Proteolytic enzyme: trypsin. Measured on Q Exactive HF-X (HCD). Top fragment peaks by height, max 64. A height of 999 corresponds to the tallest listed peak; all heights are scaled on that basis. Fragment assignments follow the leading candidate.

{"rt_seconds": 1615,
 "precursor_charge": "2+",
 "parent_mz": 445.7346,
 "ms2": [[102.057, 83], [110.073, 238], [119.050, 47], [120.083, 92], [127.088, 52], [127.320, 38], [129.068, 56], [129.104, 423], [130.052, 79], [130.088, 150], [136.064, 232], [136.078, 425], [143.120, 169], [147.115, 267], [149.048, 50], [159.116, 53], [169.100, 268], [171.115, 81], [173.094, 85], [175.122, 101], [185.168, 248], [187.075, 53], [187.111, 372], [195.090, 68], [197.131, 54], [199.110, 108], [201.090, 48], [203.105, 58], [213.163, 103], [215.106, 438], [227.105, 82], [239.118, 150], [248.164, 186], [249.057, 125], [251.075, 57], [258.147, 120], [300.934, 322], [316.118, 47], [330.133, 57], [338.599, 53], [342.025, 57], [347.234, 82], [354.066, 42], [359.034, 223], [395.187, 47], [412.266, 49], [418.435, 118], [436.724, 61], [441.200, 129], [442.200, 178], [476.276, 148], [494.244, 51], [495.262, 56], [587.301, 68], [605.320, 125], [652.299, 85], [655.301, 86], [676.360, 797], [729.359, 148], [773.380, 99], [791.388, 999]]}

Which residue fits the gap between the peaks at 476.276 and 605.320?
The residue mass of glutamate (E) is 129.043, which matches the gap of 129.044.

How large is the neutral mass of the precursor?
From (m/z − 1.00728) × 2 we get 889.455 Da.

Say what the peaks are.
y1: 147.12
y2: 248.16
y3: 347.23
y4: 476.28
y5: 605.32
y6: 676.36
y7: 791.39
b2: 215.11
y1-H2O: 129.10
y1-NH3: 130.09
y7-H2O: 773.38
a2: 187.11
a3: 258.15
precursor-H2O++: 436.72
int AE-CO: 173.09
int DA: 187.08
int AE: 201.09
int DAE: 316.12
int AEE: 330.13
E immonium: 102.06

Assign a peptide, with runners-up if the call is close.
VDAEEVTK
Probability: 99%

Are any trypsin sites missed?
No.

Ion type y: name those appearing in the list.
y1, y2, y3, y4, y5, y6 and y7.